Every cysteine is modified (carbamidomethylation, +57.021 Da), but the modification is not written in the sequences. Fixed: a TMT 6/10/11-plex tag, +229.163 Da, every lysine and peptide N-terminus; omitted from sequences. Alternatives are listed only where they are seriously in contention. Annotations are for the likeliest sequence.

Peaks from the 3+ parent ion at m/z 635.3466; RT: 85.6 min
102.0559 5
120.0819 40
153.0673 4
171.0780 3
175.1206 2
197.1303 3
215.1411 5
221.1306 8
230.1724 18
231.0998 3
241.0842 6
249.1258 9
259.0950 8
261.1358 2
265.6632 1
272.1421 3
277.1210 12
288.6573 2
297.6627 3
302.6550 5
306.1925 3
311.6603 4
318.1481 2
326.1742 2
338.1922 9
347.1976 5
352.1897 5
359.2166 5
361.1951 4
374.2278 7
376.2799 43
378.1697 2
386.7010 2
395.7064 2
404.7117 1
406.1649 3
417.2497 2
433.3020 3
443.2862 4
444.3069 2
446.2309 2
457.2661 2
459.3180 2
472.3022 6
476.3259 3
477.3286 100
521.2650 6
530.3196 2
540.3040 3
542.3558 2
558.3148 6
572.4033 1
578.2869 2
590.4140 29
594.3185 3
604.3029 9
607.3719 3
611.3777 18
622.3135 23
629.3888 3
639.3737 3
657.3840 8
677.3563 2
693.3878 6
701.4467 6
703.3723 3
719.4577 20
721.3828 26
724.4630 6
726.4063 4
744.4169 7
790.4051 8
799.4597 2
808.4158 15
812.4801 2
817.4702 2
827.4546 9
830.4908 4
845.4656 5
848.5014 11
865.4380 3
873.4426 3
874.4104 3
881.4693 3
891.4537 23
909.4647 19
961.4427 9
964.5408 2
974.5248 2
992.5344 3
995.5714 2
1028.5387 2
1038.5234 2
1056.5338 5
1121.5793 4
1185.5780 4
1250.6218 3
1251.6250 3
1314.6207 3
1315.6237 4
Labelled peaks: 376.28: y1 +K | 477.33: y2 +T | 590.41: y3 +I | 719.46: y4 +E | 848.50: y5 +E | 995.57: y6 +F | 521.27: b2 +QM(+31.99) | 622.31: b3 +T | 721.38: b4 +V | 808.42: b5 +S | 909.46: b6 +T | 1056.53: b7 +F | 1185.58: b8 +E | 1314.62: b9 +E | 459.32: y2-H2O | 572.40: y3-H2O | 701.45: y4-H2O | 830.49: y5-H2O | 540.30: y7-NH3^2 | 604.30: b3-H2O | 703.37: b4-H2O | 790.41: b5-H2O | 891.45: b6-H2O | 1038.52: b7-H2O | 594.32: a3 | 693.39: a4 | 881.47: a6 | 1028.54: a7 | 197.13: internal IT-H2O | 215.14: internal IT | 221.13: internal TF-CO | 231.10: internal EE-CO | 241.08: internal EE-H2O | 249.13: internal TF | 259.10: internal EE | 277.12: internal FE | 378.17: internal TFE | 406.16: internal FEE | 102.06: imm E | 120.08: imm F | 230.17: whole tag | 1315.62: b9 iso1
Sequences that fit:
1. QM(+31.99)TVSTFEEITK 0.90
Modified residues: dioxidation on M2
Monoisotopic mass: 1903.0014 Da
Error: +8.7 ppm
Share of listed intensity explained: 70%
Bond coverage: 10 of 11
Protein match: Large ribosomal subunit protein uL2 (rplB, B8G1W9)
Protein positions: 15-26
Organism: Desulfitobacterium hafniense
Neutral mass: 1903.018 Da
Residues the ladder does not order: Q1-M2

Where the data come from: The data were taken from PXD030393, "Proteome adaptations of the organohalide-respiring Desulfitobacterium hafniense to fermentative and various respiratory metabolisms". The origin of the sample is Desulfitobacterium hafniense DCB-2. The sample: strain: DCB-2; material: cells; extract: OFF-Gel peptide fraction; fraction: 02. The digestion used trypsin. Recorded with HCD fragmentation (instrument: Orbitrap Fusion Lumos).